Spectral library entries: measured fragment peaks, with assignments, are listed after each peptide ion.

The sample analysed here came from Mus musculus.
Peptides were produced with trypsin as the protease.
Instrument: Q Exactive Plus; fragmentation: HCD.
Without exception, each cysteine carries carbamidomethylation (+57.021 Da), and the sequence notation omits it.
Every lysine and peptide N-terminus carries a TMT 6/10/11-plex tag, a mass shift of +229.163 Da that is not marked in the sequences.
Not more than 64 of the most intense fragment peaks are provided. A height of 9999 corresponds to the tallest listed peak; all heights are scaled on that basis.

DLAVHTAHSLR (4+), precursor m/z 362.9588
[107.97,2310]
[110.07,9999] <imm H>
[120.08,1254]
[134.08,229]
[145.10,203]
[158.09,393] <y1-NH3+>
[166.06,568]
[166.10,451]
[170.10,1506]
[173.13,385]
[175.12,3129] <y1+>
[183.11,177]
[184.11,581]
[185.16,462]
[192.94,461]
[193.11,231]
[195.09,473]
[209.10,210] <int AH>
[212.14,1676]
[221.10,526] <int HT-H2O>
[225.10,848] <int HS>
[226.12,185]
[230.17,2165] <tag ion>
[237.13,528] <int VH>
[239.11,768] <int HT>
[241.17,423]
[247.62,203]
[247.64,510] <y4-H2O++>
[248.11,403]
[248.18,1087]
[256.65,713] <y4++>
[263.19,183]
[268.48,511]
[273.21,594]
[274.13,210]
[288.20,485] <y2+>
[296.14,205] <int AHS>
[310.15,430] <int HTA>
[345.20,4546] <b1+>
[375.23,1728] <y3+>
[376.27,479]
[379.17,555]
[383.23,467] <b5++>
[397.18,528] <int TAHS>
[399.21,1067]
[402.22,1032] <y7-H2O++>
[411.22,215] <y7++>
[424.74,601] <b6-H2O++>
[430.28,1491] <a2+>
[433.75,472] <b6++>
[450.21,211]
[458.28,3539] <b2+>
[474.75,201]
[501.32,380] <a3+>
[512.29,525] <y4+>
[529.32,2969] <b3+>
[546.28,1221]
[581.02,321]
[583.33,778] <y5+>
[628.38,627] <b4+>
[659.36,358]
[666.36,230] <y6-H2O+>
[684.38,1195] <y6+>
[694.36,533]
How sure: 0.99

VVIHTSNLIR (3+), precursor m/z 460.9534
[109.08,213]
[110.07,9999] <imm H>
[112.09,142] <imm R-NH3>
[116.07,236]
[140.14,256]
[158.09,456] <y1-NH3+>
[166.06,139]
[175.12,2546] <y1+>
[189.09,140] <int TS>
[193.11,153]
[202.08,540] <int SN>
[228.13,148] <int NL>
[230.17,1164] <tag ion>
[239.11,211] <int HT>
[248.18,351]
[271.17,493] <y2-NH3+>
[285.12,154] <int TSN-H2O>
[288.20,336] <y2+>
[301.24,835] <a1+>
[303.13,302] <int TSN>
[315.16,381] <int SNL>
[317.73,234]
[328.25,173]
[329.24,3369] <b1+>
[339.73,687] <b4++>
[347.14,629]
[367.25,332]
[381.25,381] <b5-H2O++>
[384.26,214] <y3-NH3+>
[390.25,370] <b5++>
[398.20,141]
[400.31,602] <a2+>
[401.29,314] <y3+>
[410.76,297]
[411.73,689] <y7-H2O++>
[414.28,197]
[416.21,220] <int TSNL>
[420.74,169] <y7++>
[424.76,213] <b6-H2O++>
[427.30,167]
[427.32,171]
[428.30,5844] <b2+>
[439.25,149]
[448.95,283]
[454.95,1465] <prec-H2O+++>
[466.29,168]
[467.78,180]
[468.27,139] <y8-H2O++>
[472.78,232]
[481.78,723] <b7-H2O++>
[490.79,337] <b7++>
[498.30,269] <y4-NH3+>
[513.39,631] <a3+>
[515.33,595] <y4+>
[538.32,247] <b8-H2O++>
[541.39,4240] <b3+>
[580.58,147]
[602.36,1535] <y5+>
[678.45,158] <b4+>
[685.40,272] <y6-H2O+>
[703.41,2290] <y6+>
[713.39,263]
[822.45,360] <y7-H2O+>
[840.46,339] <y7+>
How sure: 0.99

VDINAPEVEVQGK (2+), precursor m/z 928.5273
[110.07,468]
[120.08,532]
[136.08,864]
[158.09,431]
[173.15,615]
[175.12,1393]
[175.16,511]
[176.16,579]
[186.15,460]
[188.16,638]
[201.12,426]
[227.10,945] <int PE>
[230.17,9999] <tag ion>
[248.18,573]
[301.24,1651] <a1+>
[326.17,583] <int PEV>
[329.24,1729] <b1+>
[346.26,362]
[372.28,383]
[376.27,1935] <y1+>
[377.24,359]
[421.25,877]
[433.30,2605] <y2+>
[444.26,7202] <b2+>
[455.21,433] <int PEVE>
[529.35,410] <a3+>
[544.33,621] <y3-NH3+>
[557.35,1521] <b3+>
[561.35,1825] <y3+>
[563.30,337]
[643.40,735] <y4-NH3+>
[660.42,1040] <y4+>
[671.39,3516] <b4+>
[673.39,352]
[676.34,1443]
[714.43,733] <a5+>
[742.43,2520] <b5+>
[744.42,566]
[789.46,688] <y5+>
[791.37,343]
[858.46,933]
[888.45,317]
[888.53,404] <y6+>
[896.95,2045]
[920.03,381]
[920.52,1056]
[968.52,516] <b7+>
[1067.60,388] <b8+>
[1068.59,727]
[1114.63,1579] <y8+>
[1115.63,2544]
[1117.57,705]
[1185.67,322] <y9+>
[1186.67,558]
[1196.63,326] <b9+>
[1197.64,807]
[1300.71,667]
[1413.79,618]
[1424.76,312]
[1528.82,590]
[1698.93,378]
[1699.93,439]
[1700.93,550]
[1701.94,850]
How sure: 0.99

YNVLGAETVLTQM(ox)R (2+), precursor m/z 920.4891
[100.09,434]
[101.07,260] <imm Q>
[110.07,225]
[112.09,276] <imm R-NH3>
[120.08,226]
[136.08,320] <imm Y>
[158.09,478] <y1-NH3+>
[173.15,316]
[175.12,1737] <y1+>
[175.16,230]
[176.16,260]
[186.15,284]
[188.16,484]
[230.11,308]
[230.17,5244] <tag ion>
[241.13,274]
[248.18,415]
[258.16,237] <y2-CH4SO+>
[331.22,370]
[365.24,1032] <a1+>
[376.27,382]
[388.73,196]
[393.23,1615] <b1+>
[444.30,215]
[479.28,467] <a2+>
[487.26,257] <y4-CH4SO+>
[507.28,2983] <b2+>
[530.28,259]
[545.35,348]
[578.35,1500] <a3+>
[579.82,268]
[600.34,284] <y5-CH4SO+>
[606.34,2118] <b3+>
[623.29,199]
[691.43,235] <a4+>
[697.37,198]
[719.43,1450] <b4+>
[776.45,786] <b5+>
[800.46,610] <y7-CH4SO+>
[845.97,520]
[847.48,679] <b6+>
[852.98,220]
[866.48,453]
[872.53,254]
[879.49,227]
[879.98,614]
[888.49,9999] <prec-CH4SO++>
[911.99,203]
[929.50,243] <y8-CH4SO+>
[968.53,206]
[976.53,723] <b7+>
[1000.54,266] <y9-CH4SO+>
[1057.56,1454] <y10-CH4SO+>
[1077.57,557] <b8+>
[1158.64,243] <b9-H2O+>
[1170.64,1322] <y11-CH4SO+>
[1176.64,444] <b9+>
[1269.71,382] <y12-CH4SO+>
[1289.73,270] <b10+>
[1383.75,779] <y13-CH4SO+>
[1546.82,288]
[1617.85,249]
[1618.85,752]
[1621.87,701]
How sure: 0.99